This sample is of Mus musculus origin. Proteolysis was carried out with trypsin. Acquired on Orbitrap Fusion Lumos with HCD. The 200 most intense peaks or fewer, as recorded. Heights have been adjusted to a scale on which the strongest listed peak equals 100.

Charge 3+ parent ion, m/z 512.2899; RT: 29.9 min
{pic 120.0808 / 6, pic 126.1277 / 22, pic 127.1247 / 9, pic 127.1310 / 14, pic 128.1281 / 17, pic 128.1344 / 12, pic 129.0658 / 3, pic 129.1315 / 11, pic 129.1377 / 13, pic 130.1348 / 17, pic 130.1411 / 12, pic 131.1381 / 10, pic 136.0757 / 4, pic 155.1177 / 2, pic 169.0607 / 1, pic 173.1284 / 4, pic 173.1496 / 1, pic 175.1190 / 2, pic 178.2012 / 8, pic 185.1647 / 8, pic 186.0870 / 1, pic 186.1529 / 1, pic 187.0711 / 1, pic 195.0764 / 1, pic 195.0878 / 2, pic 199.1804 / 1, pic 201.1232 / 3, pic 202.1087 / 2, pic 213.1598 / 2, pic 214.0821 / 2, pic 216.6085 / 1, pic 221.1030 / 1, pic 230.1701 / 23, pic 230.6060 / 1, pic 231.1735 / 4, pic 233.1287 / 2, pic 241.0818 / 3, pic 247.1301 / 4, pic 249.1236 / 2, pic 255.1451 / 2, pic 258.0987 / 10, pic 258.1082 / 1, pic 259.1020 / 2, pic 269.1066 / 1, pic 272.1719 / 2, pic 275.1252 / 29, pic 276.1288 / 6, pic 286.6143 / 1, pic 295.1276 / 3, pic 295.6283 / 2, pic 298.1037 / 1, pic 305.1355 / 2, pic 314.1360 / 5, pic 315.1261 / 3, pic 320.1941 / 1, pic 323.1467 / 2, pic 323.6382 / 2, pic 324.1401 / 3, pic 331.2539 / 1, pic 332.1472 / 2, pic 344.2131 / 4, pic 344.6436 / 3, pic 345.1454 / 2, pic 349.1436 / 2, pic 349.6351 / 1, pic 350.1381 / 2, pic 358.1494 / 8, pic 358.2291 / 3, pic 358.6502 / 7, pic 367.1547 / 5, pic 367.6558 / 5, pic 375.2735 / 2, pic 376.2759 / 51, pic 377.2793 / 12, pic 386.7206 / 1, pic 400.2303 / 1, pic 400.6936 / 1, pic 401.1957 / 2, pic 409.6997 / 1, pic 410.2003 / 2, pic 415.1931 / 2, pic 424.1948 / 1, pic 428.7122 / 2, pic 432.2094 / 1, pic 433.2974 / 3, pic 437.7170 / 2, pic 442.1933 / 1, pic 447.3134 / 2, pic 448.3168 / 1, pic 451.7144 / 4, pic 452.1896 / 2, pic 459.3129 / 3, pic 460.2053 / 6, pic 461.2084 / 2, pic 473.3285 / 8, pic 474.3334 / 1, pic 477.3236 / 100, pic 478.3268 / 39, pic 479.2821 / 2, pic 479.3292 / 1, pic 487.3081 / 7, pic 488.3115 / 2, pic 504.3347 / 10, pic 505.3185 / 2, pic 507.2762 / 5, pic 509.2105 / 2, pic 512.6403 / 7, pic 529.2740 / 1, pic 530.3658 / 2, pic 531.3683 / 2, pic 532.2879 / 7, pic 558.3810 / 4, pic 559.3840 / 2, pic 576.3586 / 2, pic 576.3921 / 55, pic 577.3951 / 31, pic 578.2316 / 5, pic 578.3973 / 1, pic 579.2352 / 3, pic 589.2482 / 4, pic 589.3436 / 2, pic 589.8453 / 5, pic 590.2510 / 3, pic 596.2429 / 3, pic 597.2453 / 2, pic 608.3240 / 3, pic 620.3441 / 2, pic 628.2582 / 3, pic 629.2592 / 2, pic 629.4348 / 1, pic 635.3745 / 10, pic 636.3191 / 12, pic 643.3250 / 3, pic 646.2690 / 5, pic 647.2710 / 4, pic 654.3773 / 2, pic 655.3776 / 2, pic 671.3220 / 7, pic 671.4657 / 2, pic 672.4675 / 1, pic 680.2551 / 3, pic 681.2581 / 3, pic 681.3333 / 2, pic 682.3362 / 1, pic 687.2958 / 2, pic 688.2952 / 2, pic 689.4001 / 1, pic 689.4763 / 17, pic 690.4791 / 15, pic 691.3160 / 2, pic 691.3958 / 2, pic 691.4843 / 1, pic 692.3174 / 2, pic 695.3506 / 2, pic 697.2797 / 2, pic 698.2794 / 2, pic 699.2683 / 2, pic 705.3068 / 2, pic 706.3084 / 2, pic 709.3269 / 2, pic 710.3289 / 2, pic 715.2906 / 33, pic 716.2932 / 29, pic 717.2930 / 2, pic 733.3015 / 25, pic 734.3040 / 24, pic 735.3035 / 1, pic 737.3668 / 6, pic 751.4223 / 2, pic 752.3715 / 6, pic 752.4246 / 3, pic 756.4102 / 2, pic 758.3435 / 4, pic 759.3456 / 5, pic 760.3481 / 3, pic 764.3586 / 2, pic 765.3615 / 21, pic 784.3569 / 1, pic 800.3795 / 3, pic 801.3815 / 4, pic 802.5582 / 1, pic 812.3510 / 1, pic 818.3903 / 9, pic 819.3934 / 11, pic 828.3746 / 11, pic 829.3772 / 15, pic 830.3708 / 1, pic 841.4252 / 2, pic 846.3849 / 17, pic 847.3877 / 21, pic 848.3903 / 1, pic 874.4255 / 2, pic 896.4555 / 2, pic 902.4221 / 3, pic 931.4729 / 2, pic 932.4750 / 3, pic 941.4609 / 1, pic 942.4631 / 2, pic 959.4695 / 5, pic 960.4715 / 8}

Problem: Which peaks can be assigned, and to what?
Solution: tag reporter = 126.13; tag reporter = 127.12; tag reporter = 127.13; tag reporter = 128.13; tag reporter = 128.13; tag reporter = 129.13; tag reporter = 129.14; tag reporter = 130.13; tag reporter = 130.14; tag reporter = 131.14; int(EG-18) = 169.06; int(SI-28) = 173.13; int(LV-28) = 185.16; int(GQ) = 186.09; int(EG) = 187.07; int(HG) = 195.09; int(SI) = 201.12; int(LV) = 213.16; intact tag = 230.17; b4(2+) = 230.61; intact tag iso1 = 231.17; a2 = 247.13; int(QE) = 258.11; b2 = 275.13; b2 iso1 = 276.13; b5-17(2+) = 286.61; b5(2+) = 295.13; b5(2+) iso1 = 295.63; b3-18 = 314.14; b6-17(2+) = 315.13; int(HGQ) = 323.15; b6(2+) = 323.64; b3 = 332.15; b7-18(2+) = 358.15; b7-18(2+) iso1 = 358.65; b7(2+) = 367.15; b7(2+) iso1 = 367.66; y1 = 376.28; y1 iso1 = 377.28; a4 = 432.21; b4-18 = 442.19; int(HGQE) = 452.19; y2-18 = 459.31; b4 = 460.21; b4 iso1 = 461.21; y2 = 477.32; y2 iso1 = 478.33; y2 iso2 = 479.33; y3-18 = 558.38; y3-18 iso1 = 559.38; y3 = 576.39; y3 iso1 = 577.40; y3 iso2 = 578.40; b5 = 589.25; b6-18 = 628.26; b6-18 iso1 = 629.26; b6 = 646.27; b6 iso1 = 647.27; y4-18 = 671.47; y4-18 iso1 = 672.47; y4 = 689.48; y4 iso1 = 690.48; y4 iso2 = 691.48; a7 = 705.31; a7 iso1 = 706.31; b7-18 = 715.29; b7-18 iso1 = 716.29; b7-18 iso2 = 717.29; b7 = 733.30; b7 iso1 = 734.30; b7 iso2 = 735.30; y5 = 802.56; a8 = 818.39; b8-18 = 828.37; b8 = 846.38; a9 = 931.47; b9-18 = 941.46; b9 = 959.47

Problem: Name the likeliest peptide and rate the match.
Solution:
1. HHGQEGSILVTK(+229.16) (prob. 99%)